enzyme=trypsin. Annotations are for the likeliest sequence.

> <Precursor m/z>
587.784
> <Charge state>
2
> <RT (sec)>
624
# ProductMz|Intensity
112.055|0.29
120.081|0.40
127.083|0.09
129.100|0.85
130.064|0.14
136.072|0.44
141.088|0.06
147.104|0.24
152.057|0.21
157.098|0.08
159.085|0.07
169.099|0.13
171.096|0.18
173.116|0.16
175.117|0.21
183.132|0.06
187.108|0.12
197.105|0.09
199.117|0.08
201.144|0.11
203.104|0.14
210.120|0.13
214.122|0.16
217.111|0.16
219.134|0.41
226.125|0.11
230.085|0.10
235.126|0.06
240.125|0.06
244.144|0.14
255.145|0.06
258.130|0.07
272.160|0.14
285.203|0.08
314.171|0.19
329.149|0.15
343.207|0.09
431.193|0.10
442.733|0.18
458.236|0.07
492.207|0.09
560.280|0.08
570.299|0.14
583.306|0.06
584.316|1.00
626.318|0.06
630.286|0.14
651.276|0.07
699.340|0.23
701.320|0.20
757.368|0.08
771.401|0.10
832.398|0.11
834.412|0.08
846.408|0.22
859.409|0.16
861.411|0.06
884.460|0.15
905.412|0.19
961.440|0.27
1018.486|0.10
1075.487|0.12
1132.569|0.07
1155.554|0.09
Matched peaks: 120.081 -> immonium F; 175.117 -> y1+; 214.122 -> b2+; 255.145 -> y2-NH3+; 329.149 -> b3+; 584.316 -> y5+; 699.340 -> y6+; 846.408 -> y7+; 961.440 -> y8+; 1075.487 -> y9+
Proposed peptide: VNDFDPTNPR, 90%
Molecular formula: C50H75N15O18 | Intensity explained: 27% | Bonds covered: 6 of 9